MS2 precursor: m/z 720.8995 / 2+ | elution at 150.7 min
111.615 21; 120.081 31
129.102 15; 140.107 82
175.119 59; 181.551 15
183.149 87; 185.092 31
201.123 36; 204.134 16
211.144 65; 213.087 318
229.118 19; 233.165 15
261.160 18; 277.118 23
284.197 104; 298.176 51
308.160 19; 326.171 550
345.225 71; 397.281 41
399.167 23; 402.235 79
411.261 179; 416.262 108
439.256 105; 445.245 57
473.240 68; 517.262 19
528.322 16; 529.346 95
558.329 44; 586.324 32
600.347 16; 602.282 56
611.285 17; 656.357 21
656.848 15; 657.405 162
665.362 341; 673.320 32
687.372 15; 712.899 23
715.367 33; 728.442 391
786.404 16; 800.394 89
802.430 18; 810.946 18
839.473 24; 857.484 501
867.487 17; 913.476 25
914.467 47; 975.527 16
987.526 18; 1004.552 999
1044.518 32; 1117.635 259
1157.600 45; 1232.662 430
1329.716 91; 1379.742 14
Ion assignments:
| m/z | ion |
|---|---|
| 284.20 | b2 |
| 800.39 | y7 |
| 402.24 | y4 |
| 1157.60 | y10 |
| 397.28 | b3 |
| 1044.52 | y9 |
| 913.48 | y8 |
| 517.26 | y5 |
| 528.32 | b4 |
| 204.13 | y2 |
| 129.10 | y1-18 |
Interpretation: VK[+56.0262]IMLPWDPTGK, about even
Neutral mass: 1439.784 Da

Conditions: The study's record names Escherichia coli and Homo sapiens. The sample: strain: A549; material: cells; treatment: 4% formaldehyde fixation; dose: 1 mM labeling reagent; time: 30 min labeling; medium: Ham's F-12K with 10% FBS. Enzymatic digestion was performed using trypsin. The fragmentation method was HCD, and the measurements were made on Orbitrap Eclipse.